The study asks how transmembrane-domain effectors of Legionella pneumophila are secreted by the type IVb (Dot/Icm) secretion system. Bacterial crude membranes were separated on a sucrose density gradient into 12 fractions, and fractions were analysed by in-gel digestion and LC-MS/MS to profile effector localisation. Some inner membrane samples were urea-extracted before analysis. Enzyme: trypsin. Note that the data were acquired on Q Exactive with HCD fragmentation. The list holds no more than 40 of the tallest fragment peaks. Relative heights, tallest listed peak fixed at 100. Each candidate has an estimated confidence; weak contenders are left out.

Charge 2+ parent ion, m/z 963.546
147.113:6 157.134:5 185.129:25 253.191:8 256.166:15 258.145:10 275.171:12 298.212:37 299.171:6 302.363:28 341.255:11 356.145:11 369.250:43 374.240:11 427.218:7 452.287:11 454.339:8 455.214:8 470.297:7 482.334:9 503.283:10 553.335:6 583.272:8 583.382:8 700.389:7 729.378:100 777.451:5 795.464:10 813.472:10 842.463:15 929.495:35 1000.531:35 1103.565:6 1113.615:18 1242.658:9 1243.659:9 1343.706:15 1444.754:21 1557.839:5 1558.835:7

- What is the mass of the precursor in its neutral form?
  The value is 1925.077 Da, the product of (m/z − 1.00728) and 2.

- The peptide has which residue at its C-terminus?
  Residue: lysine (K).

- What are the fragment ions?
  147.113 y1 +K
275.171 y2 +Q
374.240 y3 +V
503.283 y4 +E
729.378 y6 +PE
842.463 y7 +L
929.495 y8 +S
1000.531 y9 +A
1113.615 y10 +L
1242.658 y11 +E
1343.706 y12 +T
1444.754 y13 +T
1557.839 y14 +L
185.129 b2 +LA
298.212 b3 +L
369.250 b4 +A
482.334 b5 +L
583.382 b6 +T
813.472 b8 +TE
258.145 y2-NH3
795.464 b8-H2O
157.134 a2
341.255 a4
454.339 a5
256.166 internal-ALA
356.145 internal-PEE
427.218 internal-SLPE
455.214 internal-PEEV
583.272 internal-PEEVQ
1243.659 y11 M+1
1558.835 y14 M+1

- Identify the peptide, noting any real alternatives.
  1. LALALTTELASLPEEVQK (0.99)

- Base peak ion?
  Ion: y6. m/z: 729.378. Corresponds to the last 6 residues (PEEVQK), charge 1+.